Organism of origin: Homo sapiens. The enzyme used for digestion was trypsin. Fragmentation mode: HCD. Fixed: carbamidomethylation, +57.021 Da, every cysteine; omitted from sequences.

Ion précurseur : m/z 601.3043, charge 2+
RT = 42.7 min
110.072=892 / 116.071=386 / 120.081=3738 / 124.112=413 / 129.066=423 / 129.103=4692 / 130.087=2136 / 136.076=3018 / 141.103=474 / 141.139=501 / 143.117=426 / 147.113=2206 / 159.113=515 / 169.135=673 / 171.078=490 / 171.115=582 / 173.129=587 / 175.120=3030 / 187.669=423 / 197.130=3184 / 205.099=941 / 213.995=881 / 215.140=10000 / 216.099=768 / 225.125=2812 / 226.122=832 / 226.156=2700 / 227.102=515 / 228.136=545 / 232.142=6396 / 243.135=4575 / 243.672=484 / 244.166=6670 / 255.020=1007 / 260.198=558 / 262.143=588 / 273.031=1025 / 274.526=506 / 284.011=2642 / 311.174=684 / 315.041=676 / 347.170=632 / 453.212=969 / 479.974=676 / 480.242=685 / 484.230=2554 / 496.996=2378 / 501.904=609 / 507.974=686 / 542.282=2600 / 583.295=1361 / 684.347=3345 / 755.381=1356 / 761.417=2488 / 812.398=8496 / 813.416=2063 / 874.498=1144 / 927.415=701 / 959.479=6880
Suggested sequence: [Acetyl]-SLFGATVHDGR - 0.99
Modifications: acetylation on the N-terminus
Chemical formula: C52H80N16O17
Calculated mass: 1200.5887 Da
Error: +4.4 ppm
Taxon: Homo sapiens
Order taken from the database: S1-L2
Peak labels: 110.07 = imm. H, 120.08 = imm. F, 129.07 = int. GA, 175.12 = y1, 205.10 = int. FG, 215.14 = a2, 225.13 = b2-H2O, 232.14 = y2, 243.14 = b2, 347.17 = y3, 453.21 = int. TVHD, 480.24 = y9++, 484.23 = y4, 583.30 = y5, 684.35 = y6, 755.38 = y7, 812.40 = y8, 959.48 = y9